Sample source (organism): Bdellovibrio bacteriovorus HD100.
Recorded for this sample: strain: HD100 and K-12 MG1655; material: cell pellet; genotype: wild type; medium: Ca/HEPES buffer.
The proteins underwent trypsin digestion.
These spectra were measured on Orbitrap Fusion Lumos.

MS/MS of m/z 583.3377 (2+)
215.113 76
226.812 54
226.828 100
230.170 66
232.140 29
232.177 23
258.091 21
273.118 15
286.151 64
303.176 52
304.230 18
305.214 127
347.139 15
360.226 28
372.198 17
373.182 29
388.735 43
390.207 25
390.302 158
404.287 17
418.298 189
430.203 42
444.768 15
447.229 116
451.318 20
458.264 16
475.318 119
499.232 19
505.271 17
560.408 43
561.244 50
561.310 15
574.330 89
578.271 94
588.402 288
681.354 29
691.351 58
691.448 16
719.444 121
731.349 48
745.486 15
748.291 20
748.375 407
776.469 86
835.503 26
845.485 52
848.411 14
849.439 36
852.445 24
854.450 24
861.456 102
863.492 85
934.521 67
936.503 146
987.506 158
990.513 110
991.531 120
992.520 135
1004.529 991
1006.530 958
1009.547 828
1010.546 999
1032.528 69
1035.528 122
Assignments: 232.140 y2 +GR, 303.176 y3 +A, 390.207 y4 +S, 447.229 y5 +G, 578.271 y6 +M, 691.351 y7 +L, 748.375 y8 +G, 418.298 b1 +[TMTpro]-I, 475.318 b2 +G, 588.402 b3 +L, 719.444 b4 +M, 776.469 b5 +G, 863.492 b6 +S, 934.521 b7 +A, 215.113 y2-NH3, 286.151 y3-NH3, 372.198 y4-H2O, 373.182 y4-NH3, 430.203 y5-NH3, 561.244 y6-NH3, 731.349 y8-NH3, 845.485 b6-H2O, 390.302 a1, 560.408 a3, 691.448 a4, 835.503 a6, 574.330 precursor-H2O++, 273.118 internal GSAG, 347.139 internal MGSA, 305.214 intact tag
Matches:
1. [TMTpro]-IGLMGSAGR (prob. 0.99)
Mass error: -0.1 ppm; Source protein: 4-hydroxy-tetrahydrodipicolinate reductase (dapB, Q6MRM8); Residues the ladder does not order: G8-R9